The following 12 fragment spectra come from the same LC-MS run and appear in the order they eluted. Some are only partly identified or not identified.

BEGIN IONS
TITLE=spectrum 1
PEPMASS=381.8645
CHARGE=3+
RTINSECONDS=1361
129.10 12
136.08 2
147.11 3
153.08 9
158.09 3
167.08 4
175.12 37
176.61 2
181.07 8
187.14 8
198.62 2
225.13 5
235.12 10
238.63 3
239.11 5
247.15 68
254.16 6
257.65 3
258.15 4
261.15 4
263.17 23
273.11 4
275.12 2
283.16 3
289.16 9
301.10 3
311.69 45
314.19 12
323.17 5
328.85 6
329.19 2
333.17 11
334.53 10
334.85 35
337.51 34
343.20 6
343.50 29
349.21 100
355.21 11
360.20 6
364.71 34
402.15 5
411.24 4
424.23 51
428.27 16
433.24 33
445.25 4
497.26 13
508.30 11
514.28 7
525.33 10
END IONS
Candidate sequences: {"RTPS[Phospho]PPPRR": "98%"}
Mods: phosphorylation on S4 | Cleavages seen: 6 of 8 | Taxon: Homo sapiens
Matched peaks: y1-NH3 158.09, y1 175.12, int PR 254.16, b2 258.15, b5-H3PO4²⁺ 261.15, y4²⁺ 263.17, y5²⁺ 311.69, precursor-H3PO4³⁺ 349.21, b3 355.21, y3-NH3 411.24, b4-H3PO4 424.23, y3 428.27, y8-H3PO4²⁺ 445.25, y4-NH3 508.30, y4 525.33

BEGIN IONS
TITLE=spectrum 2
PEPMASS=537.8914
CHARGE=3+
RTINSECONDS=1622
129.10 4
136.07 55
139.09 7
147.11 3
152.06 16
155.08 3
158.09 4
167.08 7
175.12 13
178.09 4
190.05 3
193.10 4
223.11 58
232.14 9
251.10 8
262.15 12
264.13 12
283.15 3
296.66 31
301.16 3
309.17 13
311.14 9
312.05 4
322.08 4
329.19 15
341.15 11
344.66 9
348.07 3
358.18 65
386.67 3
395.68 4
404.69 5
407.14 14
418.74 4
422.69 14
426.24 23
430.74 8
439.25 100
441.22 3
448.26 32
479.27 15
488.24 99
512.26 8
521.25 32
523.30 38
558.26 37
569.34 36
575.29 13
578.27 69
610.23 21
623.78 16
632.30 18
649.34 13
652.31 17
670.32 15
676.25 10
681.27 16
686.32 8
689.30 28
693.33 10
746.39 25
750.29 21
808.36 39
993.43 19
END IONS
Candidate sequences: {"RGSS[Phospho]AAASPGS[Phospho]PPPGR": "90%", "RGS[Phospho]SAAASPGS[Phospho]PPPGR": "5%"}
The site of the modification is ambiguous.
Mods: phosphorylation on S4 and phosphorylation on S11 | Cleavages seen: 9 of 15 | Taxon: Homo sapiens
Matched peaks (top candidate): y1-NH3 158.09, y1 175.12, y2 232.14, y5²⁺ 262.15, b3-H2O 283.15, y6-H3PO4²⁺ 296.66, b3 301.16, int PGS[Phospho] 322.08, y3 329.19, y8²⁺ 422.69, y4 426.24, b6-H3PO4 512.26, y5 523.30, b6 610.23, y7-H3PO4 649.34, b8-H3PO4 670.32, b7 681.27, y8-H3PO4 746.39, b8-H2O 750.29

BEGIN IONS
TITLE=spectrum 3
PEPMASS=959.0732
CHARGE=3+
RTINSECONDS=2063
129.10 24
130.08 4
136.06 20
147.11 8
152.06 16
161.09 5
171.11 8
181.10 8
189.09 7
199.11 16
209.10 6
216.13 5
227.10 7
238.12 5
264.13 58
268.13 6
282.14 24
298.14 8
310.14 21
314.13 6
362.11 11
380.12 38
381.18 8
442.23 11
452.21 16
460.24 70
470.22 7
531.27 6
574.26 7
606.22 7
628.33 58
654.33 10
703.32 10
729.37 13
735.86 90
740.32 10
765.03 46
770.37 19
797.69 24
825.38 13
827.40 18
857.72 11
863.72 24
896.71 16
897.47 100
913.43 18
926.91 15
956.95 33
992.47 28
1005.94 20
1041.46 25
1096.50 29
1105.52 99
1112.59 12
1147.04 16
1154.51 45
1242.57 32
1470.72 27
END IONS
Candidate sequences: {"TSPTT[Phospho]PEASATNS[Phospho]PC[Carbamidomethyl]TSKPATPAPSEK": "50%", "TS[Phospho]PTTPEASATNS[Phospho]PC[Carbamidomethyl]TSKPATPAPSEK": "35%", "TSPT[Phospho]TPEASATNS[Phospho]PC[Carbamidomethyl]TSKPATPAPSEK": "10%"}
The site of the modification is ambiguous.
Taxon: Homo sapiens
Matched peaks (top candidate): y1-H2O 129.10, y1-NH3 130.08, y1 147.11, a2 161.09, int PT-CO 171.11, int PT-H2O 181.10, b2 189.09, int PT 199.11, int SK 216.13, int PE 227.10, b3-H2O 268.13, int PEA 298.14, int PSE 314.13, int PTT[Phospho]-H2O 362.11, int PTT[Phospho] 380.12, y4-H2O 442.23, y4 460.24, b5-H3PO4 470.22, y5 531.27, int PC[Carbamidomethyl]TSK 574.26, int PTT[Phospho]PE 606.22, y6 628.33, y7 729.37, y14²⁺ 735.86, y15-H3PO4²⁺ 770.37, y16-H3PO4²⁺ 827.40, y9 897.47, y18-H3PO4²⁺ 913.43, y17²⁺ 926.91, y19-H3PO4²⁺ 956.95, y20-H3PO4²⁺ 992.47, y19²⁺ 1005.94, y20²⁺ 1041.46, y22-H3PO4²⁺ 1105.52, y11 1112.59, y22²⁺ 1154.51, y14 1470.72

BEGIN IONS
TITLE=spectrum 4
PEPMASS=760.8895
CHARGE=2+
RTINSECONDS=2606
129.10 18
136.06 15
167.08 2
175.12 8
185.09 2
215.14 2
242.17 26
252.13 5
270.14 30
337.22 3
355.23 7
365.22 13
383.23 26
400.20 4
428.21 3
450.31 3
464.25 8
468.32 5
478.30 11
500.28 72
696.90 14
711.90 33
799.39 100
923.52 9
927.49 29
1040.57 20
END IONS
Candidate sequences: {"S[Phospho]SIIIKPSDPVER": "50%", "SS[Phospho]IIIKPSDPVER": "45%"}
The site of the modification is ambiguous.
Taxon: Homo sapiens
Matched peaks (top candidate): int PS-H2O 167.08, y1 175.12, int PS 185.09, b3-H3PO4 270.14, b4-H3PO4 383.23, y7²⁺ 400.20, int KPSD 428.21, y8²⁺ 464.25, y4 500.28, precursor-H3PO4²⁺ 711.90, y7 799.39, b9-H3PO4 923.52, y8 927.49, y9 1040.57

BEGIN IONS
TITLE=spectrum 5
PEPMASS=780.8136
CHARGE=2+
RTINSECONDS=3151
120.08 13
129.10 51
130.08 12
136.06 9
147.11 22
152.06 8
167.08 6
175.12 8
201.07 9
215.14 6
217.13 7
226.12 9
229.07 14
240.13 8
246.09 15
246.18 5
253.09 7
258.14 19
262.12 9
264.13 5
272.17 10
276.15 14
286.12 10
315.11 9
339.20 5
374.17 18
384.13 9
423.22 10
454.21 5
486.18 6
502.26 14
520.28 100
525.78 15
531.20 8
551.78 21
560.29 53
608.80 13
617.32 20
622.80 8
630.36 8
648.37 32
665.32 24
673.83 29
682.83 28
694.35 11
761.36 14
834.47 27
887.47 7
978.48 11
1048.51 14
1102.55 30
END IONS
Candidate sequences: {"MNS[Phospho]S[Phospho]FSVKPFEK": "98%"}
Mods: phosphorylation on S3 and phosphorylation on S4 | Cleavages seen: 7 of 11 | Taxon: Homo sapiens
Matched peaks: Imm-F 120.08, y1-H2O 129.10, y1-NH3 130.08, y1 147.11, b2 246.09, y2-H2O 258.14, y2 276.15, b3-H3PO4 315.11, int PFE 374.17, y3 423.22, y4-H2O 502.26, y4 520.28, y9-H3PO4²⁺ 525.78, y5-H2O 630.36, y5 648.37, y7 834.47

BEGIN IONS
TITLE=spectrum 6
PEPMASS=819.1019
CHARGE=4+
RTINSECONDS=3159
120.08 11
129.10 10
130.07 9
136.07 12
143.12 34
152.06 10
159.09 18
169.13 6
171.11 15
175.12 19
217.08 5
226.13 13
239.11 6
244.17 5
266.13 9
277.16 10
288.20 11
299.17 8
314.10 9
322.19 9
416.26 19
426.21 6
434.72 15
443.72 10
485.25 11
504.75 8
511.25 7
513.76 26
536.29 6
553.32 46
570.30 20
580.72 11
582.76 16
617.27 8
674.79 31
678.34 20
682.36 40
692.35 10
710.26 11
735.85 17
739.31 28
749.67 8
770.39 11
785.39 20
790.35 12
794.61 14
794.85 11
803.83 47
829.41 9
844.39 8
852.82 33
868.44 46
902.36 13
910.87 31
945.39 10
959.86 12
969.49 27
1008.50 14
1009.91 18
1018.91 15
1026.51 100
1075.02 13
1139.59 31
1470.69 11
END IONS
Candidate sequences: {"AVQQHQHGYDS[Phospho]DEEVDSELGTWEHQLR": "99%"}
Mods: phosphorylation on S11 | Cleavages seen: 18 of 26 | Taxon: Homo sapiens
Matched peaks: a2 143.12, Imm-W 159.09, b2 171.11, y1 175.12, int SE 217.08, y4²⁺ 277.16, y2 288.20, b3 299.17, y3 416.26, y6-NH3²⁺ 426.21, y6²⁺ 434.72, b8²⁺ 443.72, y7²⁺ 485.25, y8-H2O²⁺ 504.75, y8²⁺ 513.76, y4-NH3 536.29, y4 553.32, y9²⁺ 570.30, b10²⁺ 582.76, b11-H3PO4²⁺ 617.27, b12-H3PO4²⁺ 674.79, y11²⁺ 678.34, y5 682.36, b6 692.35, y12²⁺ 735.85, b13-H3PO4²⁺ 739.31, y13²⁺ 785.39, precursor-H3PO4⁴⁺ 794.61, b14-H3PO4²⁺ 803.83, b7 829.41, b14²⁺ 852.82, y6 868.44, b15²⁺ 902.36, b16-H3PO4²⁺ 910.87, b16²⁺ 959.86, y7 969.49, y8-H2O 1008.50, b18-H3PO4²⁺ 1018.91, y8 1026.51, y9 1139.59, y12 1470.69

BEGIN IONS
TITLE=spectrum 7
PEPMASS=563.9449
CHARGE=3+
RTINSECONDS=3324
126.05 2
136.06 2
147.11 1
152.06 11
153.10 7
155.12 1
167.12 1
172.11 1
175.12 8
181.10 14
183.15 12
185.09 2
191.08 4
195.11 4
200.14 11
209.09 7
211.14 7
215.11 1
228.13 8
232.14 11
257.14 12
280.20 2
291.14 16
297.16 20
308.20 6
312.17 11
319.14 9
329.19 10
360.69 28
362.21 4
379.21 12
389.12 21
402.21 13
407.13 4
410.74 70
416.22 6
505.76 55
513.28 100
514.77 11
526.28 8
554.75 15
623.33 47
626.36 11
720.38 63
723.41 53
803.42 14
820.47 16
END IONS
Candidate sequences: {"NLS[Phospho]LSSSTPPLPSPGR": "35%", "NLSLS[Phospho]SSTPPLPSPGR": "20%", "NLSLSS[Phospho]STPPLPSPGR": "20%", "NLSLSSS[Phospho]TPPLPSPGR": "15%"}
The site of the modification is ambiguous.
Taxon: Homo sapiens
Matched peaks (top candidate): int PP-CO 167.12, y1 175.12, int PL-CO 183.15, int PS 185.09, int PP 195.11, a2 200.14, int PL 211.14, y2-NH3 215.11, b2 228.13, y2 232.14, y5²⁺ 257.14, b3-H3PO4 297.16, int PPL 308.20, y3-NH3 312.17, y3 329.19, y7²⁺ 362.21, y8²⁺ 410.74, y4 416.22, y5 513.28, y6 626.36, y7 723.41, y8 820.47

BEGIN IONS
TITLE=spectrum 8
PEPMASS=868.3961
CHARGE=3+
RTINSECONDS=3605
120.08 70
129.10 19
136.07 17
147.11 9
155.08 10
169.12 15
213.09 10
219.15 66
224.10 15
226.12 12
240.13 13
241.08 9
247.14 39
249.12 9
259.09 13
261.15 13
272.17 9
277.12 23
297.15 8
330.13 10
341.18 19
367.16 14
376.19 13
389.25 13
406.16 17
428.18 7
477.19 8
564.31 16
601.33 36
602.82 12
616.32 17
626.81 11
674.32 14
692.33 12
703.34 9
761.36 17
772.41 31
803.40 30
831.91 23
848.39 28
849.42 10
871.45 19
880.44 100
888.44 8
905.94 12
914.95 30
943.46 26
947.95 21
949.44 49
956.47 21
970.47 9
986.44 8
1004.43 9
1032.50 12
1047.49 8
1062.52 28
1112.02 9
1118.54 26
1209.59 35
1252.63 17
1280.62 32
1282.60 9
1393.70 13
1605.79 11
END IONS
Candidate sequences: {"VFEEATS[Phospho]PGPDLAFLTSC[Carbamidomethyl]PDKNK": "98%"}
Mods: phosphorylation on S7 and carbamidomethylation on C18 | Cleavages seen: 16 of 22 | Taxon: Homo sapiens
Matched peaks: Imm-F 120.08, y1-H2O 129.10, y1 147.11, int PG 155.08, int PD 213.09, a2 219.15, int EE-H2O 241.08, b2 247.14, int FE-CO 249.12, int EE 259.09, y2 261.15, int FE 277.12, int EEA 330.13, int PDK 341.18, int PGPD 367.16, b3 376.19, y3 389.25, int FEE 406.16, y5 601.33, y6 761.36, y14²⁺ 803.40, y15²⁺ 831.91, y7 848.39, y16²⁺ 880.44, y17-H3PO4²⁺ 914.95, y8 949.44, y9 1062.52, y10 1209.59, y11 1280.62, y12 1393.70, y14 1605.79

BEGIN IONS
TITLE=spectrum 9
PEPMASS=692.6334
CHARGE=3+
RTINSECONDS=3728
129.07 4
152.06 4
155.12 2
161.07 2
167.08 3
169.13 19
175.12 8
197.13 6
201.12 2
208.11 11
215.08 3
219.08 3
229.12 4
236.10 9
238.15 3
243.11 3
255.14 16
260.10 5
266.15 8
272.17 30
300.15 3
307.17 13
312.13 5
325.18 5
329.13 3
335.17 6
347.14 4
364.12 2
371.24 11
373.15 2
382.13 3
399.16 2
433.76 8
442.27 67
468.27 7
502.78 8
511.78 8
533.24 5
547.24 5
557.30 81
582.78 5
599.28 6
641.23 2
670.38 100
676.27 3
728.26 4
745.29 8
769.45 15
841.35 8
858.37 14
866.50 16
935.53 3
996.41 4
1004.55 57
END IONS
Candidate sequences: {"AGMSSNQS[Phospho]ISS[Phospho]PVLDAVPR": "90%", "AGMSS[Phospho]NQSISS[Phospho]PVLDAVPR": "5%"}
The site of the modification is ambiguous.
Mods: phosphorylation on S8 and phosphorylation on S11 | Cleavages seen: 12 of 18 | Taxon: Homo sapiens
Matched peaks (top candidate): b2 129.07, int PV-CO 169.13, y1 175.12, int PV 197.13, int IS 201.12, int MS 219.08, int LD 229.12, int NQ 243.11, y2-NH3 255.14, b3 260.10, y2 272.17, int LDA 300.15, b4-H2O 329.13, b4 347.14, int S[Phospho]PV 364.12, y3 371.24, y8²⁺ 433.76, y4 442.27, y9-H3PO4²⁺ 468.27, y10-H3PO4²⁺ 511.78, y5 557.30, y6 670.38, b7 676.27, b8-H3PO4 745.29, y7 769.45, b9-H3PO4 858.37, y8 866.50, y9-H3PO4 935.53

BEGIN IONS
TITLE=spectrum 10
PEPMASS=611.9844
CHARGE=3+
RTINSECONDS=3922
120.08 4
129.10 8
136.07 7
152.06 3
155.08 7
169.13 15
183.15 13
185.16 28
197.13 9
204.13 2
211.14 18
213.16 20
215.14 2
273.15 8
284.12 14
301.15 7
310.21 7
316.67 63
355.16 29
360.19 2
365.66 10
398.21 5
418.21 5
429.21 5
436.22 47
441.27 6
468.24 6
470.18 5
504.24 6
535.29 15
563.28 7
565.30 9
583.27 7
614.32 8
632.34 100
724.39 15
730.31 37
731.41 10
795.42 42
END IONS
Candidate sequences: {"LVLDPGEAPLVPVYS[Phospho]GK": "99%"}
Mods: phosphorylation on S15 | Cleavages seen: 6 of 16 | Taxon: Homo sapiens
Matched peaks: y1-H2O 129.10, int PG 155.08, int VP-CO 169.13, int PL-CO 183.15, a2 185.16, int VP 197.13, y2 204.13, int PL 211.14, b2 213.16, y3-H3PO4 273.15, int PGE 284.12, int PLV 310.21, y6-H3PO4²⁺ 316.67, int PGEA 355.16, int PVY 360.19, y6²⁺ 365.66, y4-H3PO4 436.22, b4 441.27, y5-H3PO4 535.29, int PGEAPL 565.30, y6-H3PO4 632.34, b7 724.39, y6 730.31, y7-H3PO4 731.41, b8 795.42

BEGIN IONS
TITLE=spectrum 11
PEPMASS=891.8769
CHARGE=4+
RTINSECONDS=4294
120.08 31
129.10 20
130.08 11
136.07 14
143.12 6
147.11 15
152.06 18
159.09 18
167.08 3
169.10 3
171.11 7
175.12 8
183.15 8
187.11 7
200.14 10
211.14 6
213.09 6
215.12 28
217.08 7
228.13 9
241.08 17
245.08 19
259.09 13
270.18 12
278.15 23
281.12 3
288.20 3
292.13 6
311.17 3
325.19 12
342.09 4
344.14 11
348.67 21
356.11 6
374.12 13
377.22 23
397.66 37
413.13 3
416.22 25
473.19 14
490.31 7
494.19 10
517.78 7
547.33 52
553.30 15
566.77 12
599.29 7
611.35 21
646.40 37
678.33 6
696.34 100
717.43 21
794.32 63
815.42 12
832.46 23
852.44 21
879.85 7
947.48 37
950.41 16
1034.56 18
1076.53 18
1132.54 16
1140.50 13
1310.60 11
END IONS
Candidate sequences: {"VDEEPLNLDWGEDHDS[Phospho]ALDEEEDDAVGLVMK": "90%"}
Mods: phosphorylation on S16 | Cleavages seen: 12 of 30 | Taxon: Homo sapiens
Matched peaks: y1-H2O 129.10, y1 147.11, Imm-W 159.09, a2 187.11, int AVG 228.13, int VGL 270.18, y2 278.15, int PLN 325.19, b3 344.14, int DEE-H2O 356.11, int DEE 374.12, y3 377.22, b4 473.19, y4 490.31, y5 547.33, int PLNLD 553.30, y6 646.40, y7 717.43, y8 832.46, y9 947.48, y10 1076.53

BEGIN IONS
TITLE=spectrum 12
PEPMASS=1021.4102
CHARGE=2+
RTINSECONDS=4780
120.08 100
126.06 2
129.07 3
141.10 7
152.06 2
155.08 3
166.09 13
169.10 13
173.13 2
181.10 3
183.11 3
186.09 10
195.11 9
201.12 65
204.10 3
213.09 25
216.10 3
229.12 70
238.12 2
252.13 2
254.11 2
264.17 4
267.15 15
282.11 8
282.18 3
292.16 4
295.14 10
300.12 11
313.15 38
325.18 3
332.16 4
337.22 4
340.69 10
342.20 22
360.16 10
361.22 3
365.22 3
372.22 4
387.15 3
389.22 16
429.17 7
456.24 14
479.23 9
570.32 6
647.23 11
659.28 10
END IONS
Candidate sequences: {"DILNPDSSMETS[Phospho]PDFFF": "70%", "DILNPDSSMET[Phospho]SPDFFF": "10%", "DILNPDSS[Phospho]METSPDFFF": "5%"}
The site of the modification is ambiguous.
Taxon: Homo sapiens
Matched peaks (top candidate): Imm-F 120.08, y1 166.09, a2 201.12, int PD 213.09, b2 229.12, int PDS-H2O 282.11, y2-H2O 295.14, int PDS 300.12, y2 313.15, int LNP 325.18, b3 342.20, int PDF 360.16, b4 456.24, int PDSSME 647.23

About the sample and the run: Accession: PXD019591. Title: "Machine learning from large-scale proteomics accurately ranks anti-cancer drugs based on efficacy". Species: Homo sapiens. Sample details: material: cancer cell line. The proteins underwent trypsin digestion. MS instrument: Q Exactive Plus.